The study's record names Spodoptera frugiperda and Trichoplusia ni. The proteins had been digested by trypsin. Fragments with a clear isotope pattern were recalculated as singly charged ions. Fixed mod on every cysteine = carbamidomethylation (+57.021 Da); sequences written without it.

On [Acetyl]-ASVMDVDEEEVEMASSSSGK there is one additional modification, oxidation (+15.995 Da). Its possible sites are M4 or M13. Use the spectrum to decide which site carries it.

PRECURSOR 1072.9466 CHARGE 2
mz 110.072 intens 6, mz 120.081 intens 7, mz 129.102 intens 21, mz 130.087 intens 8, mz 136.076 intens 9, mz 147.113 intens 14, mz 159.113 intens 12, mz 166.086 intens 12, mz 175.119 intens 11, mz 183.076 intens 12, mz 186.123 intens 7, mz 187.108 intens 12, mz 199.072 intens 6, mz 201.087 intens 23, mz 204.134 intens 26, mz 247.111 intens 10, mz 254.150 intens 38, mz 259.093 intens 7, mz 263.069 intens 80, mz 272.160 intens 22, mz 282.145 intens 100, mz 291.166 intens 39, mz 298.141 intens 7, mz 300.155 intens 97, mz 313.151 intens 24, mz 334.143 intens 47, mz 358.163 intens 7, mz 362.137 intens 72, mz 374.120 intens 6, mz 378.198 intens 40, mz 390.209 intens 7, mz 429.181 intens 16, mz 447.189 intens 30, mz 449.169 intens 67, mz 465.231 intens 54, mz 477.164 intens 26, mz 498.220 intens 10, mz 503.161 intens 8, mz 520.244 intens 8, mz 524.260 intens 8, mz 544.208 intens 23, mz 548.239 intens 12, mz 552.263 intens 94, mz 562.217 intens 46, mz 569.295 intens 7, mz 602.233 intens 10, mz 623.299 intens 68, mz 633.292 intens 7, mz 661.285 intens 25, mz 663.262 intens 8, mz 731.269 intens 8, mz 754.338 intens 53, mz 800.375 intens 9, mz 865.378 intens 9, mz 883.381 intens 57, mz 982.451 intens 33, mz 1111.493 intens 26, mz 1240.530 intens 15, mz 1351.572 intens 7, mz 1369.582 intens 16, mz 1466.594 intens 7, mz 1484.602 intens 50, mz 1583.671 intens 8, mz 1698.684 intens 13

With the modification at M4, the peptide reads [Acetyl]-ASVM[Oxidation]DVDEEEVEMASSSSGK. The ion evidence from y8 at 754.338, y9 at 883.381 and y14 at 1484.602 matches a modified M4 and not a modification on M13.

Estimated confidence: near certain, 99%
Marked peaks:
147.113: y1
204.134: y2
291.166: y3
378.198: y4
465.231: y5
552.263: y6
623.299: y7
754.338: y8
883.381: y9
982.451: y10
1111.493: y11
1240.530: y12
1369.582: y13
1484.602: y14
1583.671: y15
201.087: b2
300.155: b3
447.189: b4
562.217: b5
661.285: b6
129.102: y1-H2O
130.087: y1-NH3
186.123: y2-H2O
187.108: y2-NH3
865.378: y9-H2O
1351.572: y13-H2O
1466.594: y14-H2O
183.076: b2-H2O
282.145: b3-H2O
429.181: b4-H2O
498.220: b5-CH4SO
544.208: b5-H2O
272.160: a3
633.292: a6
247.111: internal-VM[Oxidation]
259.093: internal-EE
263.069: internal-M[Oxidation]D
334.143: internal-SVM[Oxidation]
358.163: internal-EEV
362.137: internal-VM[Oxidation]D
374.120: internal-DEE
449.169: internal-SVM[Oxidation]D
477.164: internal-M[Oxidation]DVD
503.161: internal-DEEE